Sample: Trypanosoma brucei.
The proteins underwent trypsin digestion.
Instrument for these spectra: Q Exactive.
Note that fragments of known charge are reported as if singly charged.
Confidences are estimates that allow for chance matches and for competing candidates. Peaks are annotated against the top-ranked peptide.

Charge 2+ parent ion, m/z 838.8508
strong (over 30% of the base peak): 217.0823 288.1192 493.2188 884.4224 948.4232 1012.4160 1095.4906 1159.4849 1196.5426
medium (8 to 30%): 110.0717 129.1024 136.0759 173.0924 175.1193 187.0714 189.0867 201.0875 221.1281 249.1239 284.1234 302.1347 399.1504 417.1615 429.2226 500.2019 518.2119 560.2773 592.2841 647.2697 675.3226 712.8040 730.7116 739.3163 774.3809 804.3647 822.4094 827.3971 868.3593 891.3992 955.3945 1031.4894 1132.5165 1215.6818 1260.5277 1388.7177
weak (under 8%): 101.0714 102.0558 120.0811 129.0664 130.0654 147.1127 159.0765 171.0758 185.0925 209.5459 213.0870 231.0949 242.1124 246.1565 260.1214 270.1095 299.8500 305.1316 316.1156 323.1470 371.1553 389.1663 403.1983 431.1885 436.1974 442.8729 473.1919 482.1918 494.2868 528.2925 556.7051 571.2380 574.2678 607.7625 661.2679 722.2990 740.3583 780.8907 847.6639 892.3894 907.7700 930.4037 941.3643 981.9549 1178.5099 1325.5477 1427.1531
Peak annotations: y1 +R (175.12) | y3 +NM(ox) (436.20) | y4 +G (493.22) | y5 +V (592.28) | y6 +M(ox) (739.32) | y7 +E (868.36) | y8 +S (955.39) | y9 +G (1012.42) | y10 +F (1159.48) | y11 +T (1260.53) | b2 +TD (217.08) | b3 +A (288.12) | b4 +E (417.16) | b5 +T (518.21) | b7 +FG (722.30) | y2-NH3 (305.13) | y4-CH4SO (429.22) | y5-CH4SO (528.29) | y6-CH4SO (675.32) | y7-CH4SO (804.36) | y8-CH4SO (891.40) | y9-CH4SO (948.42) | y10-CH4SO (1095.49) | y10-H2O^2 (571.24) | y11-CH4SO (1196.54) | b3-H2O (270.11) | b4-H2O (399.15) | b5-H2O (500.20) | b6-H2O (647.27) | a2 (189.09) | a3 (260.12) | a4 (389.17) | internal-DA-CO (159.08) | internal-AE-CO (173.09) | internal-DA (187.07) | internal-AE (201.09) | internal-TF-CO (221.13) | internal-TF (249.12) | internal-AET-H2O (284.12) | internal-AET (302.13) | internal-DAE (316.12) | imm(E) (102.06) | imm(F) (120.08)
Best candidate: TDAETFGSEM(ox)VGNM(ox)R
Conf.: high
Modified residues: oxidation on M10 and oxidation on M14 | Formula: C66H105N19O28S2 | Calculated monoisotopic mass: 1675.6818 Da | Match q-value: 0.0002 | From protein: Uncharacterized protein (Tb11.03.0530, Q387J6) | Location: 249-263 | Taxon: Trypanosoma brucei